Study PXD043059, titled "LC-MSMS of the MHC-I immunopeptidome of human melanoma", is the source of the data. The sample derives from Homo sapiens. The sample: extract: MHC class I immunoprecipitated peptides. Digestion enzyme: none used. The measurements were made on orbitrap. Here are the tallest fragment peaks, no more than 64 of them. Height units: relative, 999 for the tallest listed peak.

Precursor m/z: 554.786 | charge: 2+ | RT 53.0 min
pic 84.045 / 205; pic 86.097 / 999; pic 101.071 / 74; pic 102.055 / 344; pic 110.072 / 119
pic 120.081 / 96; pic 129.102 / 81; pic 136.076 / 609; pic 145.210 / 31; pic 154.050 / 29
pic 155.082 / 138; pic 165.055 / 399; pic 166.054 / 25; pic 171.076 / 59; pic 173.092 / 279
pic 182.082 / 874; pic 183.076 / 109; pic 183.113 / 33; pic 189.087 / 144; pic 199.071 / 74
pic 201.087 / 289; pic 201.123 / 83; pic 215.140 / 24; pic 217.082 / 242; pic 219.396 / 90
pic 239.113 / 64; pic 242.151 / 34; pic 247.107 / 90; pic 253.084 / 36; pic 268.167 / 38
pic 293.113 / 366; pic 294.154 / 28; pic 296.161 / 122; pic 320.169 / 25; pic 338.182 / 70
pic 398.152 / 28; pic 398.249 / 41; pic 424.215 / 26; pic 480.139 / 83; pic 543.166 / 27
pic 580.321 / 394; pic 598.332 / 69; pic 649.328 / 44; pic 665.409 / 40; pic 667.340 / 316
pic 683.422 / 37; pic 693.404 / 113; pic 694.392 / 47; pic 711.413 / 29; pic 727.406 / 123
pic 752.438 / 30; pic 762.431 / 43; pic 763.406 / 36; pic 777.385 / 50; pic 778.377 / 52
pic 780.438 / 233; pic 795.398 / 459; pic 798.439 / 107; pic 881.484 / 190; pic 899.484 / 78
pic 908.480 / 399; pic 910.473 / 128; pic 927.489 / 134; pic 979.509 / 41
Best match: EALQRISEY
How sure: 99%
Elemental formula: C48H77N13O17; Monoisotopic mass: 1107.5560 Da; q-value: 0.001; Protein match: Probable ATP-dependent RNA helicase DDX46 (DDX46, Q7L014); Measured neutral mass: 1107.557 Da; Order not fixed by the main ion series: none
Peak assignments: 182.082 -> y1+ | 398.152 -> y3+ | 667.340 -> y5+ | 795.398 -> y6+ | 908.480 -> y7+ | 979.509 -> y8+ | 201.087 -> b2+ | 598.332 -> b5+ | 711.413 -> b6+ | 798.439 -> b7+ | 927.489 -> b8+ | 293.113 -> y2-H2O+ | 649.328 -> y5-H2O+ | 777.385 -> y6-H2O+ | 778.377 -> y6-NH3+ | 183.076 -> b2-H2O+ | 296.161 -> b3-H2O+ | 424.215 -> b4-H2O+ | 580.321 -> b5-H2O+ | 693.404 -> b6-H2O+ | 694.392 -> b6-NH3+ | 780.438 -> b7-H2O+ | 910.473 -> b8-NH3+ | 102.055 -> a1+ | 173.092 -> a2+ | 683.422 -> a6+ | 183.113 -> internal IS-H2O | 189.087 -> internal SE-CO | 199.071 -> internal SE-H2O | 201.123 -> internal IS | 217.082 -> internal SE | 242.151 -> internal LQ | 398.249 -> internal LQR | 84.045 -> Imm-E-H2O | 86.097 -> Imm-L/I | 101.071 -> Imm-Q | 136.076 -> Imm-Y